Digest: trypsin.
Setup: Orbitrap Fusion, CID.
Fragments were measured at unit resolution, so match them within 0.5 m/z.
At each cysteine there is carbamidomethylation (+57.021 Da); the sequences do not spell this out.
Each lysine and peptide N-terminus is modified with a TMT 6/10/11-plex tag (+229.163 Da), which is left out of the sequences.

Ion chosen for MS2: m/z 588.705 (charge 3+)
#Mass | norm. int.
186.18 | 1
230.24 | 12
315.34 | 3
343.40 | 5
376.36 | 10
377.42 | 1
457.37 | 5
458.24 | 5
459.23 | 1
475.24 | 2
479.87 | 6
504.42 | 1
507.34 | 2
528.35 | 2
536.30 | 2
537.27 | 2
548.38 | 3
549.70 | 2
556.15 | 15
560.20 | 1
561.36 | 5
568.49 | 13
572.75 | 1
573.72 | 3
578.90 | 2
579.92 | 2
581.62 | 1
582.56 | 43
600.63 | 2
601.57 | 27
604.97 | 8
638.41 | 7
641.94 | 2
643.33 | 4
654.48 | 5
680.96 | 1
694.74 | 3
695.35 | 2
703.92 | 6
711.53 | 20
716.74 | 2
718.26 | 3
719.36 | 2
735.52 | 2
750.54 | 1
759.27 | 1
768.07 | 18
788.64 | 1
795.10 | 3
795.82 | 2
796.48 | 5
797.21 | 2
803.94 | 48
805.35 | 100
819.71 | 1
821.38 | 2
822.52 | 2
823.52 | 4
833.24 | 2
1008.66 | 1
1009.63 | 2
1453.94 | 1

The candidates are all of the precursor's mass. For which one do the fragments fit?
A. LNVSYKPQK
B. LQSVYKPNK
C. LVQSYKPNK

Best fit: A
Ion matches (b and y): 14 for A, 4 for B and 4 for C.

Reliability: 0.99
Peak labels:
315.34	a1
343.40	b1
376.36	y1
377.42	y1 M+1
457.37	b2
479.87	y4^2
556.15	b3
561.36	y5^2
582.56	b6^2
601.57	y3
604.97	y6^2
643.33	b4
654.48	y7^2
695.35	b8^2
711.53	y8^2